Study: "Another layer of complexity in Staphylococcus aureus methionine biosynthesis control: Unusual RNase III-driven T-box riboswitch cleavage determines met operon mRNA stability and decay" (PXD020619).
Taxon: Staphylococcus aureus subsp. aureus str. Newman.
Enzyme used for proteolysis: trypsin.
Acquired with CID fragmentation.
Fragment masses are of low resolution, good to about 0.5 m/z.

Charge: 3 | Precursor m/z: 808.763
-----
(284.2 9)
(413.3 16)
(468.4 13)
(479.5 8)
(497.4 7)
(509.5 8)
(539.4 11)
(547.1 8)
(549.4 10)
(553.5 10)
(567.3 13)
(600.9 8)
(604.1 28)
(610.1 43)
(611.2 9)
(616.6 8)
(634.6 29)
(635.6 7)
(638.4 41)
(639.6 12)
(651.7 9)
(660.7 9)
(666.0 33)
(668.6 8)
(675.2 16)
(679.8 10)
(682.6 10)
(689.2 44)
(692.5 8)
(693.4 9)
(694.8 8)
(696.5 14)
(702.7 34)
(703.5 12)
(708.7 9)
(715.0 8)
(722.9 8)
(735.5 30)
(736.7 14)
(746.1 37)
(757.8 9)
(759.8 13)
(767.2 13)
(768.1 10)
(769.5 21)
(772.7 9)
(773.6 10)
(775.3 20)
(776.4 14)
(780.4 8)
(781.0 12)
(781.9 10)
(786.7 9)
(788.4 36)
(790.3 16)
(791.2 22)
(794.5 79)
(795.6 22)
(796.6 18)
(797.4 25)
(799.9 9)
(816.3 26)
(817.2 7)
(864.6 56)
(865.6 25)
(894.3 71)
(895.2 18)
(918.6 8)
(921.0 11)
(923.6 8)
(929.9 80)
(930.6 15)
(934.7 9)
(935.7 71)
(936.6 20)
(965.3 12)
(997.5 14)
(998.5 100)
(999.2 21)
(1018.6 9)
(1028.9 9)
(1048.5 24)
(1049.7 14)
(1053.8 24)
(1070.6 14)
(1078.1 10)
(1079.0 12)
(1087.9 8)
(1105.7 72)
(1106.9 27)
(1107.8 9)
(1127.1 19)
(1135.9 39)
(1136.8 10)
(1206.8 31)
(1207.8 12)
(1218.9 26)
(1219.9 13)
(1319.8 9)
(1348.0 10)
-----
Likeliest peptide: TSIQHAGVPWEIGLAETHQTLK(+8), probability 99%
Mods: a heavy SILAC label on K22
Monoisotopic mass: 2423.2689 Da
Explained intensity: 56%
Bond coverage: 14 of 21
Protein match: Glutamate synthase, large subunit (gltB, A0A0H3KEH4)
Location: 1033-1054
Measured neutral mass: 2423.267 Da
Fragment assignments:
ion	m/z
y18^2+	998.5
y17^2+	929.9
b8	794.5
y10	1105.7
y8	935.7
y16^2+	894.3
y7	864.6
b13^2+	689.2
y11^2+	610.1
b6	638.4
b21^2+	1135.9
b11	1206.8
y6	735.5
y5	634.6
b11^2+	604.1
y10 M+1	1106.9
y14^2+	816.3
y11	1218.9
b8 M+1	795.6
y8 M+1	936.6
b5	567.3
y8^2+	468.4
y11 M+1	1219.9
b6 M+1	639.6
b15^2+	781.0
b11 M+1	1207.8
b10^2+ or a5	539.4
b5-H2O	549.4
y10^2+	553.5
b5^2+ or b3-H2O	284.2
b12	1319.8
b19^2+	1028.9
b12^2+	660.7
y8-NH3	918.6
y4-H2O	479.5
y11-H2O^2+	600.9
y4	497.4
y5 M+1	635.6